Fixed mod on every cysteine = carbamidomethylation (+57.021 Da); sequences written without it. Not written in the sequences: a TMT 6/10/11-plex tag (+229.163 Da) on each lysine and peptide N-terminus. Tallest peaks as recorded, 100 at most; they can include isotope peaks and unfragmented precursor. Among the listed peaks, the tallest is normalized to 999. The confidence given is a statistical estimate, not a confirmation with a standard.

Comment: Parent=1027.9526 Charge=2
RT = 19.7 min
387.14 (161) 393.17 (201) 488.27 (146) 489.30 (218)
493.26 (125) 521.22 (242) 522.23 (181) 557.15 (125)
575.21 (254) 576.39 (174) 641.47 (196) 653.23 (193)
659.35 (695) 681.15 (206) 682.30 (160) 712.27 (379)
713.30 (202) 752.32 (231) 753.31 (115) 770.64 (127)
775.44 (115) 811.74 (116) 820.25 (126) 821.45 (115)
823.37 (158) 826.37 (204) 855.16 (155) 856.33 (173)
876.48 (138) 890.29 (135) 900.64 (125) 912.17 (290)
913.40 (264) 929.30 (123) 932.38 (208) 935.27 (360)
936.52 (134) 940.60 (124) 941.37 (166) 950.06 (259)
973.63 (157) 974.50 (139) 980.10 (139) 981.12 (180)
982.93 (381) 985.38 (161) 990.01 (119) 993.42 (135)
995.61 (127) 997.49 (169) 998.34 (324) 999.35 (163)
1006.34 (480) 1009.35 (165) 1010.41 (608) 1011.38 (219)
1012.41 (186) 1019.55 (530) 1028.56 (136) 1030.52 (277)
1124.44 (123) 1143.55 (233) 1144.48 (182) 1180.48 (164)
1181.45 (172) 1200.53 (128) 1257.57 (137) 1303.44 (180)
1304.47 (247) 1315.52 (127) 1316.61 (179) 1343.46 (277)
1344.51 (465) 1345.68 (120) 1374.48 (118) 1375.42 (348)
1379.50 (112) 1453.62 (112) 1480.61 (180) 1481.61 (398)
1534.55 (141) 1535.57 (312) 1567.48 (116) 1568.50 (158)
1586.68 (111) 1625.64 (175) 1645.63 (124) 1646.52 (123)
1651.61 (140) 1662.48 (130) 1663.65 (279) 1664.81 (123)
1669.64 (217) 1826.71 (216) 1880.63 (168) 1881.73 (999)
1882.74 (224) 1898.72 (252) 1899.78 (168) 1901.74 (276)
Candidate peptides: {"YQCACNPGYHSTPDR": 0.99}
Bonds covered: 11 of 14
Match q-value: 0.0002
Protein's organism: Homo sapiens
Observed mass: 2053.891 Da
Residues the ladder does not order: N6-P7, P13-R15
Peak identities: y3 (387.14) | y4 (488.27) | y5 (575.21) | y6 (712.27) | y8 (932.38) | y10 (1143.55) | y11 (1303.44) | y12 (1374.48) | y13 (1534.55) | y14 (1662.48) | b1 (393.17) | b2 (521.22) | b3 (681.15) | b4 (752.32) | b8 (1180.48) | b9 (1343.46) | b10 (1480.61) | y14-NH3 (1645.63) | b6-NH3 (1009.35) | b12-NH3 (1651.61) | a2 (493.26) | a3 (653.23) | a6 (998.34) | a9 (1315.52) | y6 13C (713.30) | b4 13C (753.31) | y10 13C (1144.48) | y14-NH3 13C (1646.52)

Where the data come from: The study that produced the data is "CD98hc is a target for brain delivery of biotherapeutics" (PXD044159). Organism(s): Homo sapiens. Protease used: trypsin. The instrument in this experiment was Orbitrap Fusion; ions were fragmented by CID. MS2 resolution: low (0.5 m/z tolerance).